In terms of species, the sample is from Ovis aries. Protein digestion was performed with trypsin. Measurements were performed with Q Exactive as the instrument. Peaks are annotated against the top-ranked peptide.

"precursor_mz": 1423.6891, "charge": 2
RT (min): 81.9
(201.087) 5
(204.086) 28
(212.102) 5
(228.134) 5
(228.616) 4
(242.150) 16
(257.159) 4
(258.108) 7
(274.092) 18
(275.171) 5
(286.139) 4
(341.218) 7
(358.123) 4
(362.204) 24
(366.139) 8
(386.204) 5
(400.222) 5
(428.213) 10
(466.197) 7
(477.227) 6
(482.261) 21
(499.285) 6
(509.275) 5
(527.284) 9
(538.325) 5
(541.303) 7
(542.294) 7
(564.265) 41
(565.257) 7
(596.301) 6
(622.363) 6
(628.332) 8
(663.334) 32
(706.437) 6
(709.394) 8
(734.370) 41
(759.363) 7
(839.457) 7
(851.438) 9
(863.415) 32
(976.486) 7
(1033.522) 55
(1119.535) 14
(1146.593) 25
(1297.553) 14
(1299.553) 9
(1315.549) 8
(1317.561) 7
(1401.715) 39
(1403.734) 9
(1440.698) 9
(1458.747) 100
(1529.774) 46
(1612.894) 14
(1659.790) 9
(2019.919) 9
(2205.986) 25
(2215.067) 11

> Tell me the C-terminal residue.
Lysine, symbol K.

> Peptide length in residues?
Residue count: 30.

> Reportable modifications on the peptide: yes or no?
Yes, report carbamidomethylation on C11.

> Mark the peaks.
m/z 201.087: EA internal
m/z 212.102: GPG internal
m/z 242.150: AGL internal
m/z 257.159: y3-H2O
m/z 258.108: GEA internal
m/z 275.171: y3
m/z 286.139: b3
m/z 362.204: y4
m/z 477.227: y5
m/z 499.285: a6
m/z 509.275: b6-H2O
m/z 527.284: b6
m/z 564.265: y6
m/z 622.363: b7-H2O
m/z 663.334: y7
m/z 709.394: b8-H2O
m/z 734.370: y8
m/z 863.415: y9
m/z 976.486: y10
m/z 1033.522: y11
m/z 1146.593: y12
m/z 1401.715: y15
m/z 1458.747: y16
m/z 1529.774: y17

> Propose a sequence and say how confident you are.
VGEAGLLSVDC(+57.02)SEAGPGTLGLEAVSDSGAK
Confidence: very high, 99%
Not ruled out: none in contention

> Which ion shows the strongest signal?
At m/z 1458.747: y16, corresponding to the last 16 residues (GPGTLGLEAVSDSGAK), charge 1+.

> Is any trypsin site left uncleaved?
The peptide contains none.